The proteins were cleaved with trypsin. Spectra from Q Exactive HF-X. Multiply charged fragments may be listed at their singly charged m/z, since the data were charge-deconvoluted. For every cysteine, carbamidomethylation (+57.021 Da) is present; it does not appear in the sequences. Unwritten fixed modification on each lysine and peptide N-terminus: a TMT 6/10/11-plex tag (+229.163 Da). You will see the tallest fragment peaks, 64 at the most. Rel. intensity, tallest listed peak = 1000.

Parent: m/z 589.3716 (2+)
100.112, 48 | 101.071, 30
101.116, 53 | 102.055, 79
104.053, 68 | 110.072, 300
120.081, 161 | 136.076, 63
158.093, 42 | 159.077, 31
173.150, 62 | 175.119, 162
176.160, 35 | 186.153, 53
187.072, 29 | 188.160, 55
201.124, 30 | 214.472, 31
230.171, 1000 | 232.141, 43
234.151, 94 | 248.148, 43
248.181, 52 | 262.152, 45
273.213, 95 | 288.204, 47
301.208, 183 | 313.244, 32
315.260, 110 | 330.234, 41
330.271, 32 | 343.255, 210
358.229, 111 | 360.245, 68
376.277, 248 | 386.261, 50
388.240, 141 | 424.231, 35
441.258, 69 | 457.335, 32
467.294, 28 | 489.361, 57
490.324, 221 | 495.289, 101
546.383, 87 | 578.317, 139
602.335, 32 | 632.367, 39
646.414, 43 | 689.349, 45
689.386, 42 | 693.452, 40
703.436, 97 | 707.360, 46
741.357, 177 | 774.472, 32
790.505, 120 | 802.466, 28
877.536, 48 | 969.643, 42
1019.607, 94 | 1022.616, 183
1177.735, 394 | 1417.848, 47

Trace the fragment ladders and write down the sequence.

The precursor m/z of 589.3716 at charge 2+ translates to a neutral mass of 1176.729 Da.

Starting from water plus a proton (19.018), the y series reads from the C-terminus:
y1 376.277: +357.259 = K(+229.16)
y2 489.361: +113.084 = L/I
y3 546.383: +57.022 = G
y4 693.452: +147.069 = F
y5 790.505: +97.053 = P
y6 877.536: +87.031 = S
Beyond the last y ion, up to the whole peptide (MH+): 300.20 = A with the terminal +229.16

From a start of one proton (1.007), the b ions read from the N-terminal end:
b1 301.208: +300.201 = A with the terminal +229.16
b2 388.240: +87.032 = S
b4 632.367: +244.127 = a gap, perhaps F + P, or L/I + M
b5 689.386: +57.019 = G
b6 802.466: +113.080 = L/I
Taking water and the last b ion from MH+ leaves 357.26 = K(+229.16)

So the match is ASPFGIK, and its mass works out to 1176.727 Da. Note that the steps do not separate L from I.

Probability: 0.99
Assignments:
- 120.081: F immonium
- 230.171: whole tag
- 273.213: a(1)
- 301.208: b(1)
- 360.245: a(2)
- 376.277: y(1)
- 388.240: b(2)
- 489.361: y(2)
- 546.383: y(3)
- 632.367: b(4)
- 689.386: b(5)
- 693.452: y(4)
- 774.472: a(6)
- 790.505: y(5)
- 802.466: b(6)
- 877.536: y(6)
- 1177.735: parent